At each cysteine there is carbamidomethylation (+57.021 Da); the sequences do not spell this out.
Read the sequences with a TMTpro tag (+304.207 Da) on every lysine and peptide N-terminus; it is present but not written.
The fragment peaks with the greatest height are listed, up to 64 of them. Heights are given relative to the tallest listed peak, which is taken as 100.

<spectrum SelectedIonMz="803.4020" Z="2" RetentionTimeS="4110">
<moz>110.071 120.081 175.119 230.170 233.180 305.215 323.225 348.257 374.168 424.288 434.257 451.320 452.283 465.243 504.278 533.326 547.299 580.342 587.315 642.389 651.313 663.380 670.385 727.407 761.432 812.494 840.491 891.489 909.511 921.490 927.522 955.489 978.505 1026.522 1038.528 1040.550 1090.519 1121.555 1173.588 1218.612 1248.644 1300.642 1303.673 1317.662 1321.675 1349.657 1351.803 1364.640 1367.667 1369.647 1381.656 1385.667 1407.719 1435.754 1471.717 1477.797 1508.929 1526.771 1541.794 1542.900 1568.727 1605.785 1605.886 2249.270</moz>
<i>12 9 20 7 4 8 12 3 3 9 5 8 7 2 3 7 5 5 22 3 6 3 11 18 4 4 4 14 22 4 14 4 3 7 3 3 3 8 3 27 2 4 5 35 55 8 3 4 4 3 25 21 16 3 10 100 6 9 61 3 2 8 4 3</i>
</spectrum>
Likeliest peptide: FGAM(ox)LDM(ox)LTDR (0.90)
Modified residues: oxidation on M4 and oxidation on M7
Precursor error: +2.0 ppm
Share of listed intensity explained: 18%
Backbone bonds with an ion: 5 of 10
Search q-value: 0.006
Source protein: CDP-diacylglycerol--inositol 3-phosphatidyltransferase (Cdipt, P70500)
Species: Rattus norvegicus
Precursor neutral mass: 1604.789 Da
Residues whose order the peaks leave open: G2-A3, M4-D6, L8-D10
Matched peaks:
imm. F: 120.081
y1: 175.119
tag ion: 305.215
y3-NH3: 374.168
a1: 424.288
b1: 452.283
y4: 504.278
b3: 580.342
y5-CH4SO: 587.315
y5: 651.313
b4-CH4SO: 663.380
b6-CH4SO: 891.489
b6: 955.489
b7-CH4SO: 1038.528
y10-CH4SO: 1090.519
p: 1605.785

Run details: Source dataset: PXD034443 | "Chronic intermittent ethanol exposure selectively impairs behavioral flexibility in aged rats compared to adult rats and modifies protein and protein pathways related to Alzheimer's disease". The specimen is from Rattus norvegicus. Recorded for this sample: material: hippocampus; time: aged (70 weeks old at start); tmt mix: ethanol gavage and water gavage rats; fraction: 1. Digested with trypsin. Analysis was carried out on Q Exactive HF.